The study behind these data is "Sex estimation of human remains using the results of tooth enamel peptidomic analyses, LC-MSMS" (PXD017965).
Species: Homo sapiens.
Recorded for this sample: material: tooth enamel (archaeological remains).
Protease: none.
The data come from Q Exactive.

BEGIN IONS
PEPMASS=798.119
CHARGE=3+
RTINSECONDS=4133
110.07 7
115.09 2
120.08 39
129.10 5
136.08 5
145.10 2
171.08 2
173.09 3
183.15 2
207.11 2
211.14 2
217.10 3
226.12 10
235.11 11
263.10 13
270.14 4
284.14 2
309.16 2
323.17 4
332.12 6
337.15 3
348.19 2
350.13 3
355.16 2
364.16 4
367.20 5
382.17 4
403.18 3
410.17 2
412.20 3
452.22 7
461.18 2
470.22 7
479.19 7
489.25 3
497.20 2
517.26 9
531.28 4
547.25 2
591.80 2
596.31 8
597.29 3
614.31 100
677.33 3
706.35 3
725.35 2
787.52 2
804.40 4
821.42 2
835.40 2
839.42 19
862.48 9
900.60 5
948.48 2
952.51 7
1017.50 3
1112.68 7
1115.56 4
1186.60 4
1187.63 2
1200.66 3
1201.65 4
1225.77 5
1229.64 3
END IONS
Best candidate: LRPLPPILPDLHLEAWPATDK
Confidence: 0.90
Modified residues: none | Chemical formula: C113H178N28O29 | Protein: Amelogenin, Y isoform (AMELY, Q99218) | Organism: Homo sapiens | Measured neutral mass: 2391.335 Da | Residues the ladder does not order: L1-I7, P9-D10, H12-W16, P17-K21
Labelled peaks: 110.07 [immonium H], 1112.68 [b10], 129.10 [y1-H2O], 1225.77 [b11], 900.60 [b8], 531.28 [y5], 173.09 [y3-H2O++], 787.52 [b7]